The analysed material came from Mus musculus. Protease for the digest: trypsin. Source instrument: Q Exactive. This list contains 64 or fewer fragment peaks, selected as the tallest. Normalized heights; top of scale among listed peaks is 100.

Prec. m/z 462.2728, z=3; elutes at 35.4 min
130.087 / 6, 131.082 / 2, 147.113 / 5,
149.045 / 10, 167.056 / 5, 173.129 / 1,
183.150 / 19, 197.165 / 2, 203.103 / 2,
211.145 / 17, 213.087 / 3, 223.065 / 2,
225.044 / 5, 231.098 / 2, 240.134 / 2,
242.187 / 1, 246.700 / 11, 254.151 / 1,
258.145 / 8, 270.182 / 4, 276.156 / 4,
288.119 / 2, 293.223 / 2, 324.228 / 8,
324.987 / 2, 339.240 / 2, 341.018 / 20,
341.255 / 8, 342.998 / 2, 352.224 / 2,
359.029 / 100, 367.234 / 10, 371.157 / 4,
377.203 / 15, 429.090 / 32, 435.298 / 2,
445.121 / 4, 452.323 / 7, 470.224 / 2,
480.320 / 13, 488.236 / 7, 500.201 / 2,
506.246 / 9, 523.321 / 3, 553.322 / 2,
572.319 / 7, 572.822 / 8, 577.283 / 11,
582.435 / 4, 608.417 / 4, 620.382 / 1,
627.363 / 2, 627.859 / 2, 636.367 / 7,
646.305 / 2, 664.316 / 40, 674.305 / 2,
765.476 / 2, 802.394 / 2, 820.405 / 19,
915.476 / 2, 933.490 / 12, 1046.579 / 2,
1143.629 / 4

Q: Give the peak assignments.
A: y1-NH3 at 130.087, y1 at 147.113, b2 at 242.187, y2-H2O at 258.145, y2 at 276.156, internal SAE at 288.119, internal PLL at 324.228, b3 at 339.240, y3 at 377.203, b4-NH3 at 435.298, b4 at 452.323, internal PLLK(fo) at 480.320, y4-H2O at 488.236, y4 at 506.246, y10(2+) at 572.319, y10(2+) M+1 at 572.822, y5 at 577.283, y11-H2O(2+) at 627.363, y11-H2O(2+) M+1 at 627.859, y11(2+) at 636.367, y6-H2O at 646.305, y6 at 664.316, y7-H2O at 802.394, y7 at 820.405, y8-H2O at 915.476, y8 at 933.490, y9 at 1046.579, y10 at 1143.629

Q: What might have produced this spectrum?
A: IKPLLK(fo)SAETEK
Match probability: 90%
Alternatives: none found

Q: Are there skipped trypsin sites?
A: No missed sites.

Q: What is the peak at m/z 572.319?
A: The ion at m/z 572.319 is y10(2+), corresponding to the last 10 residues (PLLKSAETEK), charge 2+.